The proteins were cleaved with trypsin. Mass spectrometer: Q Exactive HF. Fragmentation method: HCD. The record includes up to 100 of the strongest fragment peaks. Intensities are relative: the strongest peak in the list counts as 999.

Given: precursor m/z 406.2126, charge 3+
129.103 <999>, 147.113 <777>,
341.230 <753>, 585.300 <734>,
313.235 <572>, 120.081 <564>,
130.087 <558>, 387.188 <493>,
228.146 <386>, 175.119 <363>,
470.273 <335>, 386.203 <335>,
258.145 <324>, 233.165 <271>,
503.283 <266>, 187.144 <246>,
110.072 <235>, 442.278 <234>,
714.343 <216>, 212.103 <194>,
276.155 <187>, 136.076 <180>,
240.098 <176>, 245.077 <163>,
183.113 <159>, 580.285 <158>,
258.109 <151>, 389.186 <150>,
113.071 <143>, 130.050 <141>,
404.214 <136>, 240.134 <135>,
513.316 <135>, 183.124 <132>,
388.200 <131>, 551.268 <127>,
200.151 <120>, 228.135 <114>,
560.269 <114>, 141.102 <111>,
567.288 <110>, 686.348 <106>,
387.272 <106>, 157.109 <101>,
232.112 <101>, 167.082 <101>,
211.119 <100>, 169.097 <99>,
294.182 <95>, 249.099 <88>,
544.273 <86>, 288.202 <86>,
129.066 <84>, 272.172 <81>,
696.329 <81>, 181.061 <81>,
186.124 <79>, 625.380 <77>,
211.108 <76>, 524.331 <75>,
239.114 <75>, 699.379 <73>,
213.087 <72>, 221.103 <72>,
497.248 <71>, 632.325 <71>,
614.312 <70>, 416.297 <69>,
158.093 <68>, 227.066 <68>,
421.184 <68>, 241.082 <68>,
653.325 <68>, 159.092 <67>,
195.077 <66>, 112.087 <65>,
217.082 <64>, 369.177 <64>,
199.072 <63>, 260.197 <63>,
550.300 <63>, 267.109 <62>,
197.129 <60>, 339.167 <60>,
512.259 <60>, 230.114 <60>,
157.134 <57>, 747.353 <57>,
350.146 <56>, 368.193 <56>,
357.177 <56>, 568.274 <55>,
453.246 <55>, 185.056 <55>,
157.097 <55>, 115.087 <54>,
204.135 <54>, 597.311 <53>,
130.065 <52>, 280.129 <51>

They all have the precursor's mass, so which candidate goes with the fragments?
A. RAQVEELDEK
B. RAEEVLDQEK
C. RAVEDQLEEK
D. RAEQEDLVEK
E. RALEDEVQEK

Answer E: RALEDEVQEK. Match counts for b and y ions: 4 for A, 6 for B, 3 for C, 3 for D and 11 for E.

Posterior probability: 99%
Fragment assignments: immonium R-NH3 112.087 | y1-H2O 129.103 | y1-NH3 130.087 | y1 147.113 | a2 200.151 | b2-NH3 211.119 | int(ED-CO) 217.082 | int(ED-H2O) 227.066 | int(VQ) 228.135 | b2 228.146 | int(QE-CO) 230.114 | int(QE-H2O) 240.098 | int(ED) 245.077 | int(QE) 258.109 | y2-H2O 258.145 | y2 276.155 | a3 313.235 | int(EVQ-H2O) 339.167 | b3 341.230 | int(EVQ) 357.177 | y3-H2O 386.203 | y3-NH3 387.188 | y3 404.214 | a4 442.278 | b4-NH3 453.246 | b4 470.273 | y4 503.283 | b5-H2O 567.288 | b5-NH3 568.274 | b5 585.300 | y5-H2O 614.312 | y5 632.325 | a6 686.348 | b6-H2O 696.329 | b6 714.343 | y6 747.353